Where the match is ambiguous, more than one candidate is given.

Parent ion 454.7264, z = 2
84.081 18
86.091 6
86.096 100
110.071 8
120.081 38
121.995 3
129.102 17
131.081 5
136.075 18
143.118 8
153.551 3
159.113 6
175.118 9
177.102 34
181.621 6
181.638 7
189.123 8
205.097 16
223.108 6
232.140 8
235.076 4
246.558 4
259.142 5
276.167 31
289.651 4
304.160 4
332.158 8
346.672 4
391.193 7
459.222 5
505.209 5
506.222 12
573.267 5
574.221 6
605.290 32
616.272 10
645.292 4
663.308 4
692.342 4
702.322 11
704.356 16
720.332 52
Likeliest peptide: GFVVDDTR (99%)
Precursor mass error: -1.9 ppm
Bond coverage: 6 of 7
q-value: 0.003
Precursor neutral mass: 907.438 Da
Peptide ends: one end was not made by the enzyme
Order not fixed by the main ion series: G1-F2
Fragment matches:
- 175.118: y1
- 276.167: y2
- 391.193: y3
- 506.222: y4
- 605.290: y5
- 704.356: y6
- 205.097: b2
- 304.160: b3
- 259.142: y2-17
- 177.102: a2
- 120.081: imm F

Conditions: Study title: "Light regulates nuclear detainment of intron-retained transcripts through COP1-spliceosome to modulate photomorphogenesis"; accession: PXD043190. Origin (species): Arabidopsis thaliana. Conditions of this sample: genotype: DCS1 overexpression (YFP tag); treatment: immunoprecipitation bait DCS1 (YFP tag). Proteins were subjected to digestion with trypsin. Acquisition details: instrument Orbitrap Fusion, fragmentation HCD.